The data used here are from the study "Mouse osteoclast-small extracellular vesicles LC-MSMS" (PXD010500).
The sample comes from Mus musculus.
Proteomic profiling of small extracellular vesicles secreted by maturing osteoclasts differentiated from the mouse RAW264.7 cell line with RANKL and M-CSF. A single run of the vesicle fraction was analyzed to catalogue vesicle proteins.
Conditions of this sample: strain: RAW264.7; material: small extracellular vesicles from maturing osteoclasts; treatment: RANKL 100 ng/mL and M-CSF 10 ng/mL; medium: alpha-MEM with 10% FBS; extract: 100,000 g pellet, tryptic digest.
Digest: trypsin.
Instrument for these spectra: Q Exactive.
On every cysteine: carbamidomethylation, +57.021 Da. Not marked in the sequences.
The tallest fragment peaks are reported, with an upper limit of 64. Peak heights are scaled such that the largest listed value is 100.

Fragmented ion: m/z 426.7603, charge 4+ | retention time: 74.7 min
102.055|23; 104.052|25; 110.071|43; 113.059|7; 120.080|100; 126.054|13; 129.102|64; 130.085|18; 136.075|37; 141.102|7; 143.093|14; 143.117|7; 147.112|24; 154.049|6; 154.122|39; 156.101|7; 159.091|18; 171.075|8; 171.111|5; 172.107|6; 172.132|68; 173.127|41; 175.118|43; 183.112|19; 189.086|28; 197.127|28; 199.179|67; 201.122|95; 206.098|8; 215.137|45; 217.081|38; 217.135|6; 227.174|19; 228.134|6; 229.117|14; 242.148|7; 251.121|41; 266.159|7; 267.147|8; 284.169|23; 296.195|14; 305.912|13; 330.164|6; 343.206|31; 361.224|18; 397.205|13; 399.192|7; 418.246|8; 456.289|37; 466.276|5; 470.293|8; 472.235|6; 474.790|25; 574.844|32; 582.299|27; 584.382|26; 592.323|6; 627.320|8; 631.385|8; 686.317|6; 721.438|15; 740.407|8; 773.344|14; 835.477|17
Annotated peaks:
imm. E: 102.055
imm. H: 110.071
y3^2+: 172.107
y1: 175.118
a2: 199.179
b2: 227.174
b3-H2O: 296.195
int ISE: 330.164
y3: 343.206
y6^2+: 361.224
y7^2+: 418.246
y4: 456.289
y8-NH3^2+: 466.276
y8^2+: 474.790
y10^2+: 574.844
y5: 584.382
y11^2+: 631.385
y6: 721.438
y7: 835.477
Shortlist:
1. LISELSLLNHKLPAR, 99%
Formula: C77H134N22O21
Matched intensity: 31%
Bonds covered: 10 of 14
Species: Mus musculus
Measured neutral mass: 1703.012 Da
Stretches of unproven order: S3-E4, S6-L7, P13-A14